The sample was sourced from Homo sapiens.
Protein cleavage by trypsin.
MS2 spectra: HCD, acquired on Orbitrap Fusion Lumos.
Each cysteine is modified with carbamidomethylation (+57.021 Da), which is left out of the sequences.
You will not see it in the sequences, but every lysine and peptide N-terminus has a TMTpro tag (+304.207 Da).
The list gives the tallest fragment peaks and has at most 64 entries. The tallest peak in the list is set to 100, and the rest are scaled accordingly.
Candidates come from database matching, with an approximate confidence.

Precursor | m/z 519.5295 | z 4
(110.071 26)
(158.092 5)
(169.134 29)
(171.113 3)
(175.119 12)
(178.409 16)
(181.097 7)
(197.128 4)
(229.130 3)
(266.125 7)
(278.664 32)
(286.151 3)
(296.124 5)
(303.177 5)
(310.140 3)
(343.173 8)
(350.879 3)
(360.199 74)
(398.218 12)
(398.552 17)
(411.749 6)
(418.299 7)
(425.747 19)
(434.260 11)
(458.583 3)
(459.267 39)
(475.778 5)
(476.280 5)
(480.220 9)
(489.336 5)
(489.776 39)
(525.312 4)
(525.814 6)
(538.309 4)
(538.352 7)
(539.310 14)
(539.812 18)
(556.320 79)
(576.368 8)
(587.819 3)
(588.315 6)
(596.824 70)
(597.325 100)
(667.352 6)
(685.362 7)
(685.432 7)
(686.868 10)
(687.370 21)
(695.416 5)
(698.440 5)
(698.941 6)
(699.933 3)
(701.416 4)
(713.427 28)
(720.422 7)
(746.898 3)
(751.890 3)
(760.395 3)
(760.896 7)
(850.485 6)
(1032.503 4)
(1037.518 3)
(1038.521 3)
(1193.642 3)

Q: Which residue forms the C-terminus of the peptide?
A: Residue: arginine (R).

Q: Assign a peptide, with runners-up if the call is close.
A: IASHHQVDPTEPVGGAR (prob. 99%)

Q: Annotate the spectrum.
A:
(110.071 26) imm(H)
(158.092 5) y1-NH3
(169.134 29) internal PV-CO
(171.113 3) unassigned
(175.119 12) y1
(178.409 16) unassigned
(181.097 7) unassigned
(197.128 4) internal PV
(229.130 3) y2-NH3
(266.125 7) internal HQ
(278.664 32) y6++
(286.151 3) y3-NH3
(296.124 5) unassigned
(303.177 5) y3
(310.140 3) unassigned
(343.173 8) y4-NH3
(350.879 3) unassigned
(360.199 74) y4
(398.218 12) b8+++
(398.552 17) b8+++ isotope
(411.749 6) unassigned
(418.299 7) b1
(425.747 19) b5++
(434.260 11) unassigned
(458.583 3) unassigned
(459.267 39) y5
(475.778 5) unassigned
(476.280 5) unassigned
(480.220 9) internal HQVD
(489.336 5) b2
(489.776 39) b6++
(525.312 4) unassigned
(525.814 6) unassigned
(538.309 4) unassigned
(538.352 7) unassigned
(539.310 14) b7++
(539.812 18) b7++ isotope
(556.320 79) y6
(576.368 8) b3
(587.819 3) b8-H2O++
(588.315 6) b8-NH3++
(596.824 70) b8++
(597.325 100) b8++ isotope
(667.352 6) y7-H2O
(685.362 7) y7
(685.432 7) a4
(686.868 10) b10-H2O++
(687.370 21) unassigned
(695.416 5) b4-H2O
(698.440 5) unassigned
(698.941 6) unassigned
(699.933 3) unassigned
(701.416 4) unassigned
(713.427 28) b4
(720.422 7) unassigned
(746.898 3) unassigned
(751.890 3) unassigned
(760.395 3) b11++
(760.896 7) unassigned
(850.485 6) b5
(1032.503 4) unassigned
(1037.518 3) unassigned
(1038.521 3) unassigned
(1193.642 3) unassigned

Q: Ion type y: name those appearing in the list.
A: y1, y3, y4, y5, y6 and y7.